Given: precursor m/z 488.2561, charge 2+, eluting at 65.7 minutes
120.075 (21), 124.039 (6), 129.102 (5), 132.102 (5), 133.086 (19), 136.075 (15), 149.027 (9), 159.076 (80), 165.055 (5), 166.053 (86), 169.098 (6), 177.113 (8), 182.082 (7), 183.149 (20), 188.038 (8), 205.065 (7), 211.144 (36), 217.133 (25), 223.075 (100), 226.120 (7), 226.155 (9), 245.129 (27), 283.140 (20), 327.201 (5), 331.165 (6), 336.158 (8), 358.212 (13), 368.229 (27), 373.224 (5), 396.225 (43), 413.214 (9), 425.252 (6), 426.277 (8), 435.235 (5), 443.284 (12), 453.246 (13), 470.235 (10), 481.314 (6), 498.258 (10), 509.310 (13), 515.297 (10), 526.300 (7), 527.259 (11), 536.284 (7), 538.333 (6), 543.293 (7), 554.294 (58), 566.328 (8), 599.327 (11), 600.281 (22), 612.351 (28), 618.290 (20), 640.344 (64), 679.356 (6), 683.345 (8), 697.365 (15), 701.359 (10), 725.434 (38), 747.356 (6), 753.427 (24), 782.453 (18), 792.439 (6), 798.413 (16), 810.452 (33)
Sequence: LPFPAGGLGM(ox) [confident]
Precursor mass error: +8.3 ppm; Share of listed intensity explained: 65%; Protein: Peroxisome proliferator-activated receptor gamma coactivator-related protein 1 (PPRC1, Q5VV67); Taxon: Homo sapiens; Precursor neutral mass: 974.498 Da; Order taken from the database: L1-P2, P4-A5
What each peak is:
120.075 21 ?
124.039 6 ?
129.102 5 ?
132.102 5 ?
133.086 19 ?
136.075 15 ?
149.027 9 ?
159.076 80 y2-CH4SO
165.055 5 ?
166.053 86 y1
169.098 6 ?
177.113 8 ?
182.082 7 ?
183.149 20 a2
188.038 8 ?
205.065 7 y2-H2O
211.144 36 b2
217.133 25 ?
223.075 100 y2
226.120 7 int. PAG
226.155 9 ?
245.129 27 ?
283.140 20 int. PAGG
327.201 5 ?
331.165 6 ?
336.158 8 y3
358.212 13 b3
368.229 27 ?
373.224 5 ?
396.225 43 int. PAGGL
413.214 9 ?
425.252 6 ?
426.277 8 ?
435.235 5 ?
443.284 12 ?
453.246 13 int. PAGGLG
470.235 10 ?
481.314 6 ?
498.258 10 ?
509.310 13 ?
515.297 10 ?
526.300 7 b5
527.259 11 int. PFPAGG
536.284 7 ?
538.333 6 ?
543.293 7 ?
554.294 58 y7-CH4SO
566.328 8 ?
599.327 11 ?
600.281 22 ?
612.351 28 a7
618.290 20 y7
640.344 64 b7
679.356 6 ?
683.345 8 ?
697.365 15 ?
701.359 10 y8-CH4SO
725.434 38 a8
747.356 6 ?
753.427 24 b8
782.453 18 a9
792.439 6 b9-H2O
798.413 16 y9-CH4SO
810.452 33 b9

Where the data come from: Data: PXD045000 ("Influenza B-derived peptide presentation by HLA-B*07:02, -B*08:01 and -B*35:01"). The sample was obtained from Homo sapiens. Recorded for this sample: strain: C1R.B*35:01; material: B-lymphoblastoid cells; genotype: transfected with HLA-B*35:01; treatment: uninfected; extract: HLA class I peptides immunopurified with W6/32 antibody; fraction: pool 2. The peptides under study were measured in the absence of a protease digestion step. These spectra were measured on Q Exactive.